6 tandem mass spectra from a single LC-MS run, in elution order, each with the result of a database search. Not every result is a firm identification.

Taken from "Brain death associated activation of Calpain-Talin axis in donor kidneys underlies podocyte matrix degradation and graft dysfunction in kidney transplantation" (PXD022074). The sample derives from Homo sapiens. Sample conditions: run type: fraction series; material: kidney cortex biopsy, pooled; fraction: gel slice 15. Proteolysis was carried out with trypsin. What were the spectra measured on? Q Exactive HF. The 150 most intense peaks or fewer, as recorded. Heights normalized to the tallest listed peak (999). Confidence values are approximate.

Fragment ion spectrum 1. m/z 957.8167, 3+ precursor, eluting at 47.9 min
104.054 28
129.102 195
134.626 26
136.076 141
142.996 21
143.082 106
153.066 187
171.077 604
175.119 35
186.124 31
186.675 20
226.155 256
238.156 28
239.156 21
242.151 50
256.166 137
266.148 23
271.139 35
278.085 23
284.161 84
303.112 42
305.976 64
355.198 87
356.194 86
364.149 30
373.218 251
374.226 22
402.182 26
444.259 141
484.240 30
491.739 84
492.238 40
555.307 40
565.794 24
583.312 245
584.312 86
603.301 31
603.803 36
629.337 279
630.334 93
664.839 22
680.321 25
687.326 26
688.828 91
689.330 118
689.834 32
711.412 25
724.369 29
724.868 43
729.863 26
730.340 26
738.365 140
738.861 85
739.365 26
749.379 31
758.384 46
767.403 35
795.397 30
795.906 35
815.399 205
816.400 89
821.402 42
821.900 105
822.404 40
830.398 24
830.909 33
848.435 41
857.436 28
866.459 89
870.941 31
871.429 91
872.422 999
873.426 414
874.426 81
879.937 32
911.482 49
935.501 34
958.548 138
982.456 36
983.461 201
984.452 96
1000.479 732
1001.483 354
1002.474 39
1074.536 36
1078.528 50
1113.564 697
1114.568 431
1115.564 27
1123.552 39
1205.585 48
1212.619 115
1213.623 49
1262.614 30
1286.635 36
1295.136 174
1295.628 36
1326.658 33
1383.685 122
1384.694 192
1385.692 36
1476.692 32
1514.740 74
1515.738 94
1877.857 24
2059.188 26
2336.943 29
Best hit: [Acetyl]-AGIPKEEVKEAYMGNVLQGGEGQAPTR (85%)
Fragment annotation: 872.422 is y9 | 1000.479 is y10 | 1113.564 is y11 | 171.077 is b2 | 1114.568 is y11 iso1 | 873.426 is y9 iso1 | 1001.483 is y10 iso1 | 629.337 is y6 | 226.155 is int(PK) | 373.218 is y3 | 583.312 is int(PKEEV) | 815.399 is y8 | 983.461 is y10-NH3 | 1384.694 is y14 iso1 | 153.066 is b2-H2O | 444.259 is y4 | 136.076 is imm. Y | 256.166 is a3 | 1383.685 is y14 | 1212.619 is y12 | 143.082 is a2 | 821.900 is b15-NH3++ | 1515.738 is y15 iso1 | 871.429 is b16-NH3++ | 866.459 is b8 | 816.400 is y8 iso1 | 355.198 is int(PKE) | 584.312 is int(PKEEV) iso1 | 356.194 is y3-NH3 | 284.161 is b3 | 491.739 is y10-H2O++ | 874.426 is y9 iso2 | 1514.740 is y15 | 242.151 is int(LQ) | 1213.623 is y12 iso1 | 1205.585 is b23-H2O++ | 758.384 is y7 | 303.112 is int(MGN) | 821.402 is b15-H2O++ | 822.404 is b15-NH3++ iso1 | 492.238 is y10-H2O++ iso1 | 982.456 is y10-H2O | 1385.692 is y14 iso2 | 175.119 is y1 | 271.139 is int(GNV) | 767.403 is b7 | 1326.658 is y13 | 879.937 is b16++ | 870.941 is b16-H2O++ | 749.379 is b7-H2O | 364.149 is int(EAY) | 484.240 is int(PKEE) | 104.054 is imm. M | 1115.564 is y11 iso2 | 402.182 is int(MGNV) | 1877.857 is y18 | 830.398 is b15++ | 266.148 is b3-H2O

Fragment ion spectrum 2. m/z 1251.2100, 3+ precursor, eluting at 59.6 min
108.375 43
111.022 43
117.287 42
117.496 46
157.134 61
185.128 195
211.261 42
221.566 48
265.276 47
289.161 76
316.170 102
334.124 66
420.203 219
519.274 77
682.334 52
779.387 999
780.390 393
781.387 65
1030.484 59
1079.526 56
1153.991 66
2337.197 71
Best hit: AIMMASQSLMC[Carbamidomethyl]GHQDVMVAGGMESM[Oxidation]SNVPYVMNR picked at isotope +3 (20%); else AIMMASQSLMC[Carbamidomethyl]GHQDVMVAGGM[Oxidation]ESMSNVPYVMNR picked at isotope +3 (20%); else AIMMASQSLM[Oxidation]C[Carbamidomethyl]GHQDVMVAGGMESMSNVPYVMNR picked at isotope +3 (15%); else AIMMASQSLMC[Carbamidomethyl]GHQDVM[Oxidation]VAGGMESMSNVPYVMNR picked at isotope +3 (15%)
Same sequence; the site is what is uncertain.
Fragment annotation, taking the likeliest candidate: 779.387 is y6 | 780.390 is y6 iso1 | 420.203 is y3 | 185.128 is b2 | 316.170 is b3 | 519.274 is y4 | 289.161 is y2 | 334.124 is int(MMA) | 1153.991 is b22++ | 781.387 is y6 iso2 | 157.134 is a2 | 1079.526 is y9 | 682.334 is y5

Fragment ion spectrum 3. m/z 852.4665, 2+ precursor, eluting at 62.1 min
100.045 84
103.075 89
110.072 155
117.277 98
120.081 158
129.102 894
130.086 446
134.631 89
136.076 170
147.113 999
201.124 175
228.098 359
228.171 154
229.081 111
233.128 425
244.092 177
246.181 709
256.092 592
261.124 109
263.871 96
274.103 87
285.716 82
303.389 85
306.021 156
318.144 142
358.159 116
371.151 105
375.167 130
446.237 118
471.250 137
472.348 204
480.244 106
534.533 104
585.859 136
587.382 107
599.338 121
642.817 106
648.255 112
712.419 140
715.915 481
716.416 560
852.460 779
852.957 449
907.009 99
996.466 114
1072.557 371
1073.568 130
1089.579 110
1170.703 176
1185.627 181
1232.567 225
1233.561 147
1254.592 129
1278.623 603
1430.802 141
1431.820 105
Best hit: [Formyl]-GSTPYGGVKLEDLIVK (80%); else GS[Formyl]TPYGGVKLEDLIVK (5%)
Same sequence; the site is what is uncertain.
Fragment annotation, taking the likeliest candidate: 147.113 is y1 | 129.102 is y1-H2O | 852.460 is parent++ | 246.181 is y2 | 256.092 is b3-H2O | 716.416 is y6 | 715.915 is y13++ | 852.957 is parent++ iso1 | 130.086 is y1-NH3 | 233.128 is int(PY-CO) | 1232.567 is b12 | 472.348 is y4 | 1170.703 is y11 | 136.076 is imm. Y | 228.171 is y2-H2O | 1233.561 is b12 iso1 | 318.144 is int(PYG) | 1430.802 is y13 | 585.859 is y11++ | 375.167 is int(PYGG) | 358.159 is int(LED) | 648.255 is b7 | 261.124 is int(PY) | 587.382 is y5 | 371.151 is b4 | 274.103 is b3

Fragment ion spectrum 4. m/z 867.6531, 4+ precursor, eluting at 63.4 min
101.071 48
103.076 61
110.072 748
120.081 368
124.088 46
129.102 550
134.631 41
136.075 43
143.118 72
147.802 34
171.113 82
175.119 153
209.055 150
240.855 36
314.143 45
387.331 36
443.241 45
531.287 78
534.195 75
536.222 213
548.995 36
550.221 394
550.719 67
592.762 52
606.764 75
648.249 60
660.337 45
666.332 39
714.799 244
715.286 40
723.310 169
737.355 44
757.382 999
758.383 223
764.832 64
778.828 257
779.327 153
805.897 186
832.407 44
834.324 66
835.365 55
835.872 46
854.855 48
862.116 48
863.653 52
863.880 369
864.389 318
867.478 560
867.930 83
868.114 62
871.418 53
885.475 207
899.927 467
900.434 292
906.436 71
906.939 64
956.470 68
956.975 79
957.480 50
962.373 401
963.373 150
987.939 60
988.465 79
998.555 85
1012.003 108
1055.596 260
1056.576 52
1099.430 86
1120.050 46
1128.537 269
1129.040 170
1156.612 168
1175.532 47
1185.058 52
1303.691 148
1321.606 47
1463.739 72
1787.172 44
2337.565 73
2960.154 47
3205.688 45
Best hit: EGSTHNWQHITDQIGMFC[Carbamidomethyl]FTGLKPEQVER with a sodium ion in place of a proton (+21.982 Da) (unlocalised) (90%)
Fragment annotation: 757.382 is y6 | 110.072 is imm. H | 899.927 is y15++ | 962.373 is b8 | 550.221 is b9++ | 863.880 is b15++ | 120.081 is imm. F | 864.389 is b15++ iso1 | 900.434 is y15++ iso1 | 1128.537 is y19++ | 1055.596 is y9 | 778.828 is b13++ | 714.799 is b12++ | 758.383 is y6 iso1 | 885.475 is y7 | 805.897 is y13++ | 1129.040 is y19++ iso1 | 1156.612 is y10 | 779.327 is b13++ iso1 | 175.119 is y1 | 209.055 is b2 | 963.373 is b8 iso1 | 1303.691 is y11 | 1012.003 is y17-NH3++ | 1099.430 is b9 | 998.555 is y8 | 171.113 is int(IG) | 956.975 is y16++ iso1 | 531.287 is y4 | 534.195 is b5 | 606.764 is b10++ | 143.118 is int(IG-CO) | 1463.739 is y12 | 956.470 is y16++ | 550.719 is b9++ iso1 | 834.324 is b7 | 835.365 is b14++ | 871.418 is y14++ | 957.480 is y16++ iso2 | 101.071 is imm. Q | 835.872 is b14++ iso1 | 1120.050 is y19-NH3++ | 660.337 is y5 | 443.241 is y7++

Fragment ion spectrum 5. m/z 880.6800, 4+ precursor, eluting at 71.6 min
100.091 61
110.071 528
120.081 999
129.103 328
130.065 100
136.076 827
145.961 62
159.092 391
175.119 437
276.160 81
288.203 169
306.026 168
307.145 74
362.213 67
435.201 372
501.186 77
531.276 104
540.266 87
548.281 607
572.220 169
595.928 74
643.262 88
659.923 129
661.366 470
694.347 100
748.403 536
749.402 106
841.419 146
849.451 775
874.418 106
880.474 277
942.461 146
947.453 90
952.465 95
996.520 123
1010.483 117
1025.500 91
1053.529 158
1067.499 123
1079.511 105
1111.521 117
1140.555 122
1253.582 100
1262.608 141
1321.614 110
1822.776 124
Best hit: KLADQC[Carbamidomethyl]TGLQ[Deamidated]GFLVFHSFGGGTGSGFTSLLMER (35%); else KLADQ[Deamidated]C[Carbamidomethyl]TGLQGFLVFHSFGGGTGSGFTSLLMER (30%); else KLADQC[Carbamidomethyl]TGLQGFLVFHSFGGGTGSGFTSLLMER picked at isotope +1 (15%)
Fragment annotation, taking the likeliest candidate: 120.081 is imm. F | 849.451 is y7 | 548.281 is y4 | 748.403 is y6 | 110.071 is imm. H | 661.366 is y5 | 175.119 is y1 | 435.201 is y3 | 1053.529 is y9 | 1262.608 is b25++ | 996.520 is y8 | 1140.555 is y10 | 1111.521 is b21++ | 874.418 is b8 | 749.402 is y6 iso1 | 1253.582 is b25-H2O++ | 952.465 is b17++

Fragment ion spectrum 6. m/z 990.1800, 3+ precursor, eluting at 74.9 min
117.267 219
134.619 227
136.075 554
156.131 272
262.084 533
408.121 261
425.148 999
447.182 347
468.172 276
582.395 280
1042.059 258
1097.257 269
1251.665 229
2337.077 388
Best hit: M[Oxidation]NYIGQFLPGYEAPAFMDPLLPKLPK picked at isotope +2 (55%)
Fragment annotation: 425.148 is b3 | 136.075 is imm. Y | 262.084 is b2 | 582.395 is y5 | 408.121 is b3-NH3